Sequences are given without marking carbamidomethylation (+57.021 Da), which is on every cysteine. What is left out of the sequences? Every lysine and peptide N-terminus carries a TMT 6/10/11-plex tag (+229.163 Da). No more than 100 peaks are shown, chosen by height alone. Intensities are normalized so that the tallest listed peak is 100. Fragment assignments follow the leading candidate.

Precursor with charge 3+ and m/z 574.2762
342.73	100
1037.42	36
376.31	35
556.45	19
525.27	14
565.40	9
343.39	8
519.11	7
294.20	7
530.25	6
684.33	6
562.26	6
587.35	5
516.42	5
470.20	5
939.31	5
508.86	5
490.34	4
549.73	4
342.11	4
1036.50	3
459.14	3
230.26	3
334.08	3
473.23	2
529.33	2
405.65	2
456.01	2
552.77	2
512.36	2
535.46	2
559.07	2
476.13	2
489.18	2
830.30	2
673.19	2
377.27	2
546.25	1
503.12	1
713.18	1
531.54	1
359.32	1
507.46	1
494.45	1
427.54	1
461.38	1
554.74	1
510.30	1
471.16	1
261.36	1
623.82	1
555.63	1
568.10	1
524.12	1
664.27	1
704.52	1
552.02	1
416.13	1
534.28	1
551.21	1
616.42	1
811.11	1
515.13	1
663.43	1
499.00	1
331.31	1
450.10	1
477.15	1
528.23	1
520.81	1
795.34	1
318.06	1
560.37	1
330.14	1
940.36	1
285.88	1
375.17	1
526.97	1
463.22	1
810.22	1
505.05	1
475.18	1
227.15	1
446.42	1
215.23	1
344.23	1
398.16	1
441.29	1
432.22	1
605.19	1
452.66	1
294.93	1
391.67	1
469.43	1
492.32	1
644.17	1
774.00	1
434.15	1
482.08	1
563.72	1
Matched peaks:
  376.31 y1
  587.35 y3
  294.20 y3^2+
  684.33 y4
  342.73 y4^2+
  529.33 b3
  1037.42 b7
  473.23 y2-NH3
  530.25 y7-H2O^2+
  405.65 b6-H3PO4^2+
  470.20 b7-H3PO4^2+
  1036.50 b8-H3PO4
  377.27 y1 M+1
What it could be:
#1 DSPDS[+79.9663]PEPPNK, probability 0.85
#2 DS[+79.9663]PDSPEPPNK, probability 0.15
Same sequence; the site is what is uncertain.
Calculated mass: 1719.8122 Da
Bond coverage: 4 of 10
Protein match: Integrator complex subunit 13 (INTS13, Q9NVM9)
Protein's organism: Homo sapiens
Neutral mass: 1719.807 Da
Residues the ladder does not order: D1-P3, D4-E7, P9-N10

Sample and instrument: Taxon: Homo sapiens. Sample conditions: strain: HEK293T; material: cells; extract: phosphopeptide enrichment (Fe-NTA); fraction: 2. The sample was digested using trypsin. The instrument was Orbitrap Fusion Lumos, and the fragmentation method was CID. Fragment masses are of low resolution, good to about 0.5 m/z.